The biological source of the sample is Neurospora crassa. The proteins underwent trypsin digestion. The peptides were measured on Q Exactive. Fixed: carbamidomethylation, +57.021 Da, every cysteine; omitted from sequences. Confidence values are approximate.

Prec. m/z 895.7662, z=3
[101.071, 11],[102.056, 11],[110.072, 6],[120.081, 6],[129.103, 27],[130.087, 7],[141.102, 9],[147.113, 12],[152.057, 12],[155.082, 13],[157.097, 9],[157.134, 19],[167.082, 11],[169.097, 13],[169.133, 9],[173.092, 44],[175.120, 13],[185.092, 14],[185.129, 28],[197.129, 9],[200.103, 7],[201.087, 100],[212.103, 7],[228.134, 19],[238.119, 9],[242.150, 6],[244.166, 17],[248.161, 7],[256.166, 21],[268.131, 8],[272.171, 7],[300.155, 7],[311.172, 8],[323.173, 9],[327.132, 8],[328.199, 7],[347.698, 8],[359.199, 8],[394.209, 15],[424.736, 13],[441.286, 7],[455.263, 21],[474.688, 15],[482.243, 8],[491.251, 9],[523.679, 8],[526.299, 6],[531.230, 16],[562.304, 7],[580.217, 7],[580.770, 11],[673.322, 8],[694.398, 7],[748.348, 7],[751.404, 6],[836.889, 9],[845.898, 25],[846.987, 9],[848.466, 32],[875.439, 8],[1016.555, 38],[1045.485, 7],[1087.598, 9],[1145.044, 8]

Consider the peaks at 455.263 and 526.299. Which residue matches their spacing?
With a residue mass of 71.037, alanine (A) matches the gap of 71.036.

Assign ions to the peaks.
y1	147.113
y2	244.166
y4	455.263
y4 2+	228.134
y5	526.299
y7	694.398
y7 2+	347.698
y8	751.404
y9	848.466
y9 2+	424.736
y11	1016.555
y12	1087.598
b8 2+	523.679
b9 2+	580.217
y1-H2O	129.103
y1-NH3	130.087
b8-H3PO4 2+	474.688
b9-H3PO4 2+	531.230
b10-H3PO4 2+	580.770
PAPG internal	323.173
PGPAA internal	394.209
Q immonium	101.071

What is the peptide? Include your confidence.
1. S[Phospho]RQGS[Phospho]QNQLVVQIAPAPGPAAPNPK (almost certain, 99%)

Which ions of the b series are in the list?
b8 and b9.